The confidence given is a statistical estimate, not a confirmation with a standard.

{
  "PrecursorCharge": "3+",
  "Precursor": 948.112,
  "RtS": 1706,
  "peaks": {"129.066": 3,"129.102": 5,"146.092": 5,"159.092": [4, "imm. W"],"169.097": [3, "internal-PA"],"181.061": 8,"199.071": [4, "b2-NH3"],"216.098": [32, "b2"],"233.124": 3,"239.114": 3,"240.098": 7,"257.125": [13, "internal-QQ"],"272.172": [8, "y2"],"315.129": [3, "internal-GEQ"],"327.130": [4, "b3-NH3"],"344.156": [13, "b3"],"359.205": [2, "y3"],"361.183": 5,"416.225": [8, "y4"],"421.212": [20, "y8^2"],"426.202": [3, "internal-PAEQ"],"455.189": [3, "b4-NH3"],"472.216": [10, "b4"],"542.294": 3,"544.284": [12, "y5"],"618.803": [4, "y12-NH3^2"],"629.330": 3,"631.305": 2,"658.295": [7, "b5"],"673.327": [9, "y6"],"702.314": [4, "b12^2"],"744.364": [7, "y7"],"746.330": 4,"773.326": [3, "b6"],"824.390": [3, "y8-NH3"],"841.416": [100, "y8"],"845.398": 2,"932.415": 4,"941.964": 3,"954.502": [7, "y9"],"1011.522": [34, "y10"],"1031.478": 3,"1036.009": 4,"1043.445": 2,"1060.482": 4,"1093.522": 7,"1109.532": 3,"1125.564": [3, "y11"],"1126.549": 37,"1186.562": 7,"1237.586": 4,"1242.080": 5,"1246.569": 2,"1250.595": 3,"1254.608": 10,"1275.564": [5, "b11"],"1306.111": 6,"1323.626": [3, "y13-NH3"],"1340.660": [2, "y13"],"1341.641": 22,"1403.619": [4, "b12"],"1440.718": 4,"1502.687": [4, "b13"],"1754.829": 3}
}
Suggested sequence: SQQQWDTSKGEQVSQNGLPAEQGSPR
Conf.: almost certain
Alternatives: none
Formula: C117H184N38O45; Calculated monoisotopic mass: 2841.3278 Da; Backbone bonds with an ion: 18 of 25; Source protein: Spectrin beta chain, non-erythrocytic 1 (SPTBN1, Q01082); Location: 2115-2140; Measured neutral mass: 2841.314 Da; Termini: one end was not made by the enzyme; Residues whose order the peaks leave open: S1-Q2, T7-E11, S14-Q15, P25-R26

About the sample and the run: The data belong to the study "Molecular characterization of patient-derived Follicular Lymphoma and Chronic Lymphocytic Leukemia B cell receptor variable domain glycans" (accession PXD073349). Sample from Homo sapiens. Conditions of this sample: material: B cell receptor immunoglobulin (gel band); isotype: IgM. Digestion protease: trypsin. Spectra were acquired on Orbitrap Exploris 480.